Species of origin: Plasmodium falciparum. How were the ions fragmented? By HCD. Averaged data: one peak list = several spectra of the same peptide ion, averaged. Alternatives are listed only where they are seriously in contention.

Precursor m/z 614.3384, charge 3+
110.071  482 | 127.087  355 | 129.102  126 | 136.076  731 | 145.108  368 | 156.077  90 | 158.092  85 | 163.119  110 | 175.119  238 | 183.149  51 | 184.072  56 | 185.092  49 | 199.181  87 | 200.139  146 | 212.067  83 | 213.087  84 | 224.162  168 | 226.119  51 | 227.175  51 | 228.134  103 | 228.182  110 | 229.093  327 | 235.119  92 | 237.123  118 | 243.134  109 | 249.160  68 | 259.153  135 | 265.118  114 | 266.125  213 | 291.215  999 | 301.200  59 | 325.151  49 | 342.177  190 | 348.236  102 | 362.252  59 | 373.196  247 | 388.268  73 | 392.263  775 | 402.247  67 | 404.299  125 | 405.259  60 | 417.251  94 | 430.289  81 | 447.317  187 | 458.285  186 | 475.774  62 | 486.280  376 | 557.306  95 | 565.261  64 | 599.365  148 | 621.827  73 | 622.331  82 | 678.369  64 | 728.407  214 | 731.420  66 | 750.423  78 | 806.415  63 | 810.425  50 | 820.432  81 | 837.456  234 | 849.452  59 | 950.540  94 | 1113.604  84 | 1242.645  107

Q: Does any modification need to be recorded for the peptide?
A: Yes. Modification(s): an iTRAQ 4-plex tag on the N-terminus and an iTRAQ 4-plex tag on K13.

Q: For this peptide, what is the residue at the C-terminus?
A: Lysine (K)

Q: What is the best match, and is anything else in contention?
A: [+144.1021]-NNLIEYISSTDRK[+144.1021] (0.99)

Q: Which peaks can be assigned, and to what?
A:
y1: 291.215
y2: 447.317
y2++: 224.162
y5: 750.423
y6: 837.456
y7: 950.540
y7++: 475.774
y8: 1113.604
y8++: 557.306
y9: 1242.645
y9++: 621.827
y10++: 678.369
b1: 259.153
b2: 373.196
b3: 486.280
b4: 599.365
b5: 728.407
y2-NH3: 430.289
y6-NH3: 820.432
a3: 458.285
internal-LI-CO: 199.181
internal-NL-CO: 200.139
internal-LI: 227.175
internal-NL: 228.134
internal-IE: 243.134
Imm-Y: 136.076
intact tag: 145.108
y9++ 13C: 622.331

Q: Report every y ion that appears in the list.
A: y1, y2, y5, y6, y7, y8, y9 and y10.

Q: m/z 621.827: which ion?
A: The ion observed at m/z 621.827 is y9++. It represents the last 9 residues (EYISSTDRK), charge 2+.